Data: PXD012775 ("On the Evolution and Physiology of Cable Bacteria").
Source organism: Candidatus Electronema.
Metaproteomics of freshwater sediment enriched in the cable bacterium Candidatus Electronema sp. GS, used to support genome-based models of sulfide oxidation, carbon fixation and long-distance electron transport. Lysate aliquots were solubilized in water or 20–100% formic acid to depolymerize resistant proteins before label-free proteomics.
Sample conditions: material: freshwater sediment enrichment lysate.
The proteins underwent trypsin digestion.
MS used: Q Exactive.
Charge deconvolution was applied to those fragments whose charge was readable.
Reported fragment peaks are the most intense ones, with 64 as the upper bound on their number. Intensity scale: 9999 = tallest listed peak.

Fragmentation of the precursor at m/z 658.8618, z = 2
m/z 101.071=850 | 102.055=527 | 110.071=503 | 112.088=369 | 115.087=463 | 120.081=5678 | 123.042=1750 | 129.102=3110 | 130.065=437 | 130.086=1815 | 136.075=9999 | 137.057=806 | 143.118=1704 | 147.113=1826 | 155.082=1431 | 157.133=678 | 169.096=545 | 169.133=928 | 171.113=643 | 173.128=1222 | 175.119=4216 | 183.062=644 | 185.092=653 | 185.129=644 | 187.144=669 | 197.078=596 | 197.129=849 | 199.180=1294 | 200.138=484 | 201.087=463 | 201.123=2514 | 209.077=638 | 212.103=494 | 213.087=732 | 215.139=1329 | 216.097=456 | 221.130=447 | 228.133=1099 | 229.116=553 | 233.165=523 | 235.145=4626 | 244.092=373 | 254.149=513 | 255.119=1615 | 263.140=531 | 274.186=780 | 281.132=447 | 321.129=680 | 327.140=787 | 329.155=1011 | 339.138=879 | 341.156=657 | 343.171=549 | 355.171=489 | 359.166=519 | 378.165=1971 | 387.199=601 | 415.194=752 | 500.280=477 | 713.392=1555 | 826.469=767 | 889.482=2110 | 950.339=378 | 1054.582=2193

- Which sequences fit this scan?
  1. YVDLIVNPEVR | 99%

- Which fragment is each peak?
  {"175.12": "y1", "274.19": "y2", "500.28": "y4", "713.39": "y6", "826.47": "y7", "1054.58": "y9", "263.14": "b2", "378.17": "b3", "235.15": "a2", "102.06": "imm. E", "112.09": "imm. R-17", "136.08": "imm. Y"}

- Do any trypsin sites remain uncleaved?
  No missed sites.

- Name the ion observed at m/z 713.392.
  m/z 713.392: y6, the last 6 residues (VNPEVR), charge 1+.

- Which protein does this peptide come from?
  Lysine--tRNA ligase (lysS, A0A521FZN0), residues 161 to 171.

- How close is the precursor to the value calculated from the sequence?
  Taking 658.8641 as the calculated m/z, the error equals -3.5 ppm.